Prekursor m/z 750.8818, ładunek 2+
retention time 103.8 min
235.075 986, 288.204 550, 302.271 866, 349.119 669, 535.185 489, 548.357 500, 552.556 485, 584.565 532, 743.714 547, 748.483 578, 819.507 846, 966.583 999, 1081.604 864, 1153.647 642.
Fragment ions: 235.075 [b2], 288.204 [y2], 349.119 [b3], 535.185 [b5], 548.357 [y4], 748.483 [y5], 819.507 [y6], 966.583 [y7], 1081.604 [y8]
Leading candidate: M(+15.99)SNADFAK(+72.02)LFLR (confidence 90%)
Theoretical neutral mass: 1499.7442 Da
Mass error: +3.2 ppm
Share of listed intensity explained: 68%
Neutral mass: 1499.749 Da

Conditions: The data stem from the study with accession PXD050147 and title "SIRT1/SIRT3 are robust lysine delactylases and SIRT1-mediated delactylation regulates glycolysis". Material from Homo sapiens was analysed. Sample conditions: strain: HepG2; material: cells; health: hepatoblastoma; genotype: wild type; extract: lysine lactylation peptide enrichment (pan anti-Kla). Protease used: trypsin. Fragmentation: HCD; instrument: Q Exactive HF.